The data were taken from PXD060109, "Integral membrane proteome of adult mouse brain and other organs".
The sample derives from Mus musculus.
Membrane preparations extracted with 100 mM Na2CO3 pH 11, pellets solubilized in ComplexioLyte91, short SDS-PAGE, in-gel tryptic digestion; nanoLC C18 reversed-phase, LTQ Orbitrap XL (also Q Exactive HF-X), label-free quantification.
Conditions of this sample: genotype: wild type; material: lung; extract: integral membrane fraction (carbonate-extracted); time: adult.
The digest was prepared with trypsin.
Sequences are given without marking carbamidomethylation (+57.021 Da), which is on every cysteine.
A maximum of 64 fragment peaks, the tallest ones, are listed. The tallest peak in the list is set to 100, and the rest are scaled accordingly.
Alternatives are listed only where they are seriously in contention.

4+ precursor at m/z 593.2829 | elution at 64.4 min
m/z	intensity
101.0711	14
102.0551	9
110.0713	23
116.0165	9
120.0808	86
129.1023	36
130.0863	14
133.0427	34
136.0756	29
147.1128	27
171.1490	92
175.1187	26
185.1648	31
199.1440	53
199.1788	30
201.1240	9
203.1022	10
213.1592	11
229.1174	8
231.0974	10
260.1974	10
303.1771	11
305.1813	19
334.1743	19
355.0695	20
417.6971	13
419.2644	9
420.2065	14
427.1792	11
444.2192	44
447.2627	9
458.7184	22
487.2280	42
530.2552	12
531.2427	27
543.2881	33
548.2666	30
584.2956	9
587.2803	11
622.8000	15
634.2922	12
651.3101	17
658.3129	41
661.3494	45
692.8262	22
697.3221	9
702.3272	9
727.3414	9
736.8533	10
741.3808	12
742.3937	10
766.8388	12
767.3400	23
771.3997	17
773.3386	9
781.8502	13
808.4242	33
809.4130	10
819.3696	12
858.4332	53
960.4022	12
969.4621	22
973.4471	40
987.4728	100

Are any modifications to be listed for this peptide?
Yes, specifically oxidation on M3.

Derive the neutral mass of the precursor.
First m/z − 1.00728, then × 4: 2369.102 Da.

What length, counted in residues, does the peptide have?
It contains 20 residues.

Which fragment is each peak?
mz,ion
147.11,y1 +K
305.18,y3 +GT
420.21,y4 +D
548.27,y5 +Q
661.35,y6 +L
808.42,y7 +F
231.10,b2 +TE
634.29,b5 +M(+15.99)KQ
622.80,b10++
651.31,b11++ +G
781.85,b13++ +TC
129.10,y1-H2O
130.09,y1-NH3
530.26,y5-H2O
531.24,y5-NH3
692.83,b12-H2O++
773.34,b13-NH3++
203.10,a2
101.07,imm(Q)
102.06,imm(E)
120.08,imm(F)
133.04,imm(C(cam))

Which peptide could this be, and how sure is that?
TEM(+15.99)KQEREPVGTCFLQDGTK
Chance of being right: 0.99

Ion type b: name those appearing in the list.
b2, b5, b10, b11 and b13.

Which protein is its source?
Integrin alpha-V (Itgav, P43406), residues 146 to 165.

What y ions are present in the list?
y1, y3, y4, y5, y6 and y7.